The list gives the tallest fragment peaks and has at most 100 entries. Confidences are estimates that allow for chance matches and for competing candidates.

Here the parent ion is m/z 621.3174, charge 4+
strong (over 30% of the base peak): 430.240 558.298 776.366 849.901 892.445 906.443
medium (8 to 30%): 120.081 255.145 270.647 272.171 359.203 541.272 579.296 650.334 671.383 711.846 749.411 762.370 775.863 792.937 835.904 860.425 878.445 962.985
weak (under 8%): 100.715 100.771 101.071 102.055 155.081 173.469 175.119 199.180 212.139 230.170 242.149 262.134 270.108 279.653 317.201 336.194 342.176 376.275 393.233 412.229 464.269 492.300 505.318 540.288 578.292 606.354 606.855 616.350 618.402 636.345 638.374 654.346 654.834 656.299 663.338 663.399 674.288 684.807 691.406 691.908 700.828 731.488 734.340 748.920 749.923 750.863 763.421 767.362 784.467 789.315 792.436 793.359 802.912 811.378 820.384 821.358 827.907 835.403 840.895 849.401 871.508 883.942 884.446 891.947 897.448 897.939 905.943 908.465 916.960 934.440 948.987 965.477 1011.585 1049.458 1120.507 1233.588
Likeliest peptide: (+229.16)-SFDALDSWRDEFLIQASPR, almost certain
Modifications: a TMT 6/10/11-plex tag on the N-terminus
Molecular formula: C109[13C]4H169N28[15N]O34
Precursor mass error: -3.5 ppm
Matched intensity: 72%
Observed mass: 2481.240 Da
Residues whose order the peaks leave open: W8-D10
What each peak is: 175.12 is y1, 272.17 is y2, 359.20 is y3, 430.24 is y4, 558.30 is y5, 279.65 is y5²⁺, 671.38 is y6, 336.19 is y6²⁺, 784.47 is y7, 802.91 is y13²⁺, 860.43 is y14²⁺, 916.96 is y15²⁺, 317.20 is b1, 464.27 is b2, 579.30 is b3, 650.33 is b4, 763.42 is b5, 878.45 is b6, 965.48 is b7, 711.85 is b10²⁺, 776.37 is b11²⁺, 849.90 is b12²⁺, 906.44 is b13²⁺, 962.99 is b14²⁺, 255.15 is y2-NH3, 342.18 is y3-NH3, 412.23 is y4-H2O, 540.29 is y5-H2O, 541.27 is y5-NH3, 270.65 is y5-H2O²⁺, 767.36 is b11-H2O²⁺, 840.90 is b12-H2O²⁺, 242.15 is IQ internal, 101.07 is Imm-Q, 102.06 is Imm-E, 120.08 is Imm-F, 230.17 is tag ion

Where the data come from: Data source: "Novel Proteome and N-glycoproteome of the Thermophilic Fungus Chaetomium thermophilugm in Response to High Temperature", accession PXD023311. The specimen is from Thermochaetoides thermophila. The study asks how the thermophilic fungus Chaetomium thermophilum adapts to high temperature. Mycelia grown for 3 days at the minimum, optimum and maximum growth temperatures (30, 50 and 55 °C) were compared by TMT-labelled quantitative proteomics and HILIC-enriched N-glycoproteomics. Digestion: trypsin. The measurements used Q Exactive Plus as the mass spectrometer and HCD for fragmentation.